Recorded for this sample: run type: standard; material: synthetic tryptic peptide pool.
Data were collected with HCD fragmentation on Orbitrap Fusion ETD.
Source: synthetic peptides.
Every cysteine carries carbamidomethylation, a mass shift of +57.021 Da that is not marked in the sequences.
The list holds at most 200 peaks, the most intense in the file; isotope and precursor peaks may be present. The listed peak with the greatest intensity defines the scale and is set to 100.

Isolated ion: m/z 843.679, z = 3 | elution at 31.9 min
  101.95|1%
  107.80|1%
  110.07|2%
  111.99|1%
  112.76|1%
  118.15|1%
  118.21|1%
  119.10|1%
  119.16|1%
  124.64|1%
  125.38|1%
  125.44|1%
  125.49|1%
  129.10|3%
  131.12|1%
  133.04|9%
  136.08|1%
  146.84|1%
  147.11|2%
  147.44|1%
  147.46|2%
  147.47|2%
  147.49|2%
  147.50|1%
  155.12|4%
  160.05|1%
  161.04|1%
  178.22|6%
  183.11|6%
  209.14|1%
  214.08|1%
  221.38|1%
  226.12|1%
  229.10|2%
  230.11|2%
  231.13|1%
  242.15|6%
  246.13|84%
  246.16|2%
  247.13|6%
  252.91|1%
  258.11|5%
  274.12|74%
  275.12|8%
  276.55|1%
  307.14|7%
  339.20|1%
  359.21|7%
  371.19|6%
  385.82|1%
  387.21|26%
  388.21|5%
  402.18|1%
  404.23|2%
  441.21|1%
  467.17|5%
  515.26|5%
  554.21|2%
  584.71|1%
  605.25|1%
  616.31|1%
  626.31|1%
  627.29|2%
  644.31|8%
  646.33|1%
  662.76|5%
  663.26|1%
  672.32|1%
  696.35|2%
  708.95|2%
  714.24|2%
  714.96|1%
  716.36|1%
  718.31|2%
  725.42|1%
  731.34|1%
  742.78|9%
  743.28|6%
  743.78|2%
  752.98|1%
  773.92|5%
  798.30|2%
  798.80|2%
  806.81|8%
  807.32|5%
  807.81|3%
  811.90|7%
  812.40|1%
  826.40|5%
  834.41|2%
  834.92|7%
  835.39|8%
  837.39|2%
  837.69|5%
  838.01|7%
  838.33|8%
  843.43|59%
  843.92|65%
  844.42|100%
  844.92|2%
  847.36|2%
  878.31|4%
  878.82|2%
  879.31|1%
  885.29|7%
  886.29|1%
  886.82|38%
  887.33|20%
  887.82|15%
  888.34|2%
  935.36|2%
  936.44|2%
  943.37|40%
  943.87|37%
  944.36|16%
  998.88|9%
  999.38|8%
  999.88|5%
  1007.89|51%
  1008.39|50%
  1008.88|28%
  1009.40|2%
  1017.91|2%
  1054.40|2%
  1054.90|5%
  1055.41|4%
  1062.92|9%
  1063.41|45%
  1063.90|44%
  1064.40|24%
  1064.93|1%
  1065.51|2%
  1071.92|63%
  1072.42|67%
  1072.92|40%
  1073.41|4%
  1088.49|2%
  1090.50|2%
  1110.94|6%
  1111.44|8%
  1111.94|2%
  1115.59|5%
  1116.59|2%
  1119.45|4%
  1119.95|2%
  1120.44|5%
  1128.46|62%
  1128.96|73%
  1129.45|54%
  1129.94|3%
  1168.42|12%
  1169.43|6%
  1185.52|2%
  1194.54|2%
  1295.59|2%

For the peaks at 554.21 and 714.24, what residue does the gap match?
Observed difference: 160.03. Matching residue: cysteine (C) with carbamidomethylation. Residue mass: 160.03.

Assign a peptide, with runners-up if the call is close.
CLIQELCQCRPGEGNCSCCK, very high

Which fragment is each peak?
y1 at 147.11 | y2 at 307.14 | y3 at 467.17 | y4 at 554.21 | y5 at 714.24 | y7 at 885.29 | y10 at 1168.42 | y11 2+ at 662.76 | y12 2+ at 742.78 | y13 2+ at 806.81 | y14 2+ at 886.82 | y15 2+ at 943.37 | y16 2+ at 1007.89 | y17 2+ at 1071.92 | y18 2+ at 1128.46 | b2 at 274.12 | b3 at 387.21 | b4 at 515.26 | b5 at 644.31 | y1-H2O at 129.10 | y14-NH3 2+ at 878.31 | y16-H2O 2+ at 998.88 | y17-NH3 2+ at 1063.41 | y18-H2O 2+ at 1119.45 | a1 at 133.04 | a2 at 246.13 | a3 at 359.21 | a5 at 616.31 | parent-NH3 3+ at 838.01 | internal QE-CO at 230.11 | internal IQ at 242.15 | internal QE at 258.11 | internal IQE at 371.19 | internal LCQ at 402.18 | a2 iso1 at 247.13 | b2 iso1 at 275.12 | b3 iso1 at 388.21 | y11 2+ iso1 at 663.26 | y12 2+ iso1 at 743.28 | y12 2+ iso2 at 743.78 | y13 2+ iso1 at 807.32 | y13 2+ iso2 at 807.81 | parent-NH3 3+ iso1 at 838.33 | y14-NH3 2+ iso1 at 878.82 | y14-NH3 2+ iso2 at 879.31 | y7 iso1 at 886.29 | y14 2+ iso1 at 887.33 | y14 2+ iso2 at 887.82 | y15 2+ iso1 at 943.87 | y15 2+ iso2 at 944.36 | y16-H2O 2+ iso1 at 999.38 | y16-H2O 2+ iso2 at 999.88 | y16 2+ iso1 at 1008.39 | y16 2+ iso2 at 1008.88 | y17-NH3 2+ iso1 at 1063.90 | y17-NH3 2+ iso2 at 1064.40 | y17 2+ iso1 at 1072.42 | y17 2+ iso2 at 1072.92 | y17 2+ iso3 at 1073.41 | y18-H2O 2+ iso1 at 1119.95 | y18 2+ iso1 at 1128.96 | y18 2+ iso2 at 1129.45 | y18 2+ iso3 at 1129.94 | y10 iso1 at 1169.43

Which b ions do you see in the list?
b2, b3, b4 and b5.

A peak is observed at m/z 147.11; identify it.
m/z 147.11 corresponds to y1, i.e. the last residue (K), charge 1+.

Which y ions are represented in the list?
y1, y2, y3, y4, y5, y7, y10, y11, y12, y13, y14, y15, y16, y17 and y18.